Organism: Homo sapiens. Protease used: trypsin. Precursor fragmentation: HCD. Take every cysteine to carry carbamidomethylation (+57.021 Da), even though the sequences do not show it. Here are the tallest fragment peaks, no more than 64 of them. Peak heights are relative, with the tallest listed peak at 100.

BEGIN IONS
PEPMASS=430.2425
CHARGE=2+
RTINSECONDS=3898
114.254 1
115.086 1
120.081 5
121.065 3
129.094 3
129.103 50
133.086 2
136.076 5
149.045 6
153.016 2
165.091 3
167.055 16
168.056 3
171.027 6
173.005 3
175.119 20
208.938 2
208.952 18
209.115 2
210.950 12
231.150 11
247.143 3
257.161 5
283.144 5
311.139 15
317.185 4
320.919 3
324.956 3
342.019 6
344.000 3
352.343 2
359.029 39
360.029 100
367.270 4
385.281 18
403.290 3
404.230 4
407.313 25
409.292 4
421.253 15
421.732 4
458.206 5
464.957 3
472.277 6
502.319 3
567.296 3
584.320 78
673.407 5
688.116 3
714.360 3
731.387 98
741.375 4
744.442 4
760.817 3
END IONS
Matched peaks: 731.387 [y5], 584.320 [y4], 175.119 [y1], 421.253 [y3], 458.206 [internal FYF], 257.161 [y2-NH3], 120.081 [immonium F], 136.076 [immonium Y], 421.732 [parent-NH3²⁺], 404.230 [y3-NH3], 714.360 [y5-NH3], 567.296 [y4-NH3]
Top hit: KFYFVR [0.90]
Mods: none
Bonds covered: 4 of 5
Measured neutral mass: 858.470 Da